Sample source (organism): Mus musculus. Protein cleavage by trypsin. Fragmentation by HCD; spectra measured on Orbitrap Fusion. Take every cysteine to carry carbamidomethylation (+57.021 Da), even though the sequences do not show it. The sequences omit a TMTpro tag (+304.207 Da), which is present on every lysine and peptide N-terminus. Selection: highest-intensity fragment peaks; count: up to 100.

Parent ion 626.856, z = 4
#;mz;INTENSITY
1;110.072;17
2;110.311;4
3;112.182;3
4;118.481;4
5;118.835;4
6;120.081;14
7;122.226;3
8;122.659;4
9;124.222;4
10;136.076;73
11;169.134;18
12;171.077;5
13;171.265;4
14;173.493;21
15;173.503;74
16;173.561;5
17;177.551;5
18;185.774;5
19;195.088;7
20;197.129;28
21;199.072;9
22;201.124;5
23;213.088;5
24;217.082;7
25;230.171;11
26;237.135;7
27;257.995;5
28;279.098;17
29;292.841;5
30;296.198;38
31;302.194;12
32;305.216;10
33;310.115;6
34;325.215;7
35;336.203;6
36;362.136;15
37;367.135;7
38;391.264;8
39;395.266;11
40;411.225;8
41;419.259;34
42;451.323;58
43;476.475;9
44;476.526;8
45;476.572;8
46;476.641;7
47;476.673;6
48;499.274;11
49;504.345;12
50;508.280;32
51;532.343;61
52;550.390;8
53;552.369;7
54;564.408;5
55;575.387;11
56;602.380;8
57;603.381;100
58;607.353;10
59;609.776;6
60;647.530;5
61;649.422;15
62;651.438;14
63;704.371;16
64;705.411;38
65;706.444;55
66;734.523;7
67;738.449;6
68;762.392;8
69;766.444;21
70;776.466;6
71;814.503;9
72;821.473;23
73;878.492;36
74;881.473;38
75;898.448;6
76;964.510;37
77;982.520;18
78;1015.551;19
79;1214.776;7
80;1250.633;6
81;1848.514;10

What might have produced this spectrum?
* NLAYDTLPVVVHGN[+0.9840]GPTK	99%

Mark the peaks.
y1 (451.323) | y2 (552.369) | y3 (649.422) | y3++ (325.215) | y4 (706.444) | y5 (821.473) | y6 (878.492) | y7 (1015.551) | y7++ (508.280) | y9++ (607.353) | y11++ (705.411) | b1 (419.259) | b2 (532.343) | b3 (603.381) | b4 (766.444) | b5 (881.473) | b6 (982.520) | y7-H2O++ (499.274) | b6-H2O (964.510) | a1 (391.264) | a2 (504.345) | a3 (575.387) | a4 (738.449) | internal-PV-CO (169.134) | internal-HG (195.088) | internal-PV (197.129) | internal-DT-H2O (199.072) | internal-DT (217.082) | internal-VH (237.135) | internal-YD (279.098) | internal-PVV (296.198) | internal-HGN[+0.9840] (310.115) | internal-VVH (336.203) | internal-HGN[+0.9840]G (367.135) | internal-PVVV (395.266) | immonium H (110.072) | immonium Y (136.076) | tag ion (305.216)

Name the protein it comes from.
Procollagen-lysine,2-oxoglutarate 5-dioxygenase 1 (Plod1, Q9R0E2), residues 231 to 248 (other genes whose proteins hold it: 1).

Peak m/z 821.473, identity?
It is y5 at m/z 821.473: the last 5 residues (NGPTK), charge 1+.

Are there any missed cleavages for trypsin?
Missed cleavages: none.